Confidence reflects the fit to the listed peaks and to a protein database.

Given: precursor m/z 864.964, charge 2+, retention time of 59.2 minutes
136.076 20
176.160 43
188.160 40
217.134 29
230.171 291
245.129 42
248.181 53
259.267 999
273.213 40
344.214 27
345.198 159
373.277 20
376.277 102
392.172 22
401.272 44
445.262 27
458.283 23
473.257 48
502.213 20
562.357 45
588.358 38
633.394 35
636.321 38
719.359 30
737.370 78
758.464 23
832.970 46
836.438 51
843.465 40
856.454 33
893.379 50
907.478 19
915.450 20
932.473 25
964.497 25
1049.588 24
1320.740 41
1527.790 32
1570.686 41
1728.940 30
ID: (tmt)-N(deam)LFSSQGIM(ox)EK(tmt)
Assignment confidence: moderate, 70%
Alternatives: anything else (very weak, 30%)
Observed mass: 1727.913 Da
Peak identities: whole tag 230.171; b(1) 345.198; y(1) 376.277; prec-CH4SO++ 832.970; y(10)-CH4SO 1320.740; y(3)-CH4SO 588.358; prec-NH3++ 856.454; prec 1728.940; b(7) 964.497; b(2) 458.283; y(5)-CH4SO 758.464; b(6) 907.478

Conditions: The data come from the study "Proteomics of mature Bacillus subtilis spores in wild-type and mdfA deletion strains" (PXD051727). Sample species: Bacillus subtilis PY79. The digest was prepared with trypsin. Acquisition instrument: Orbitrap Fusion.